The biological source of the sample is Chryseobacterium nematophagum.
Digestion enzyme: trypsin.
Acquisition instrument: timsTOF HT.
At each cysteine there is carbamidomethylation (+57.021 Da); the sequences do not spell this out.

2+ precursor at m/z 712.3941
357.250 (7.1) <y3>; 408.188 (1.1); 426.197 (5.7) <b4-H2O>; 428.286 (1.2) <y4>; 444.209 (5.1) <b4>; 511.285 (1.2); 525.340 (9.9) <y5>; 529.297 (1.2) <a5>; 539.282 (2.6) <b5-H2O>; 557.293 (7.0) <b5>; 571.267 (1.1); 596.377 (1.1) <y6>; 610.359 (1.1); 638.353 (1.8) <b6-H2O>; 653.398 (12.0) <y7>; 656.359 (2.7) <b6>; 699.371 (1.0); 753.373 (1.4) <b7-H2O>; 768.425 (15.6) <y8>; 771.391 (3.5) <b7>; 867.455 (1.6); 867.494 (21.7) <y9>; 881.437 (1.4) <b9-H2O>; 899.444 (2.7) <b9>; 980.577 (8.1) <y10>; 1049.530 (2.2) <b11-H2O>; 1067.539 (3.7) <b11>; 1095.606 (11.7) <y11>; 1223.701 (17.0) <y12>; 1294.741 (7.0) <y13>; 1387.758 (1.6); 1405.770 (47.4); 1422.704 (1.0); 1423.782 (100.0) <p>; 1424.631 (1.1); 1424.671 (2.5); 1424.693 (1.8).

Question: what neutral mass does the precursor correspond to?
1422.774 Da, i.e. (m/z − 1.00728) × 2.

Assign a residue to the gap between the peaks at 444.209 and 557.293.
The residue matching the gap of 113.084 is leucine or isoleucine (L/I), residue mass 113.084.

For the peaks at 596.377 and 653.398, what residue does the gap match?
The residue mass of glycine (G) is 57.021, which matches the gap of 57.021.

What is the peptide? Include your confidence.
1. EAKDIVDGAPAPIK (99%)

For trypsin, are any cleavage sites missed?
No cut occurred after K3, so the count is 1.

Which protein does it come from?
Large ribosomal subunit protein bL12 (rplL, A0A3M7L5P5), residues 84 to 97.